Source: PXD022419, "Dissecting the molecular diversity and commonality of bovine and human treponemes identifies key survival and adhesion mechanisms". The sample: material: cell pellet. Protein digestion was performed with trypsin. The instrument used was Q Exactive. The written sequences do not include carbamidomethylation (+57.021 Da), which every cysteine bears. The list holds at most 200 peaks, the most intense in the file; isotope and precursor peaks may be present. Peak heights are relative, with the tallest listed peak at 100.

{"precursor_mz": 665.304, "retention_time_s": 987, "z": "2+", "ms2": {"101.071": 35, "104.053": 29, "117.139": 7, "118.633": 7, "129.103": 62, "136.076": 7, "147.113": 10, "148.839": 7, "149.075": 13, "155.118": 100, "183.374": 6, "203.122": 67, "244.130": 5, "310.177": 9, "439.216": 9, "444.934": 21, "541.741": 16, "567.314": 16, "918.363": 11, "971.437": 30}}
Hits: {"VMQSDSDKEYK": "99%"}
PTMs: none | Bonds covered: 5 of 10 | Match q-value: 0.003 | Order not fixed by the main ion series: V1-Q3, S4-D7
Fragment assignments: y1 (147.113), y2 (310.177), y3 (439.216), y4 (567.314), y8 (971.437), y1-H2O (129.103), y9-NH3(2+) (541.741), a2 (203.122), int(DK) (244.130), Q immonium (101.071), M immonium (104.053), Y immonium (136.076)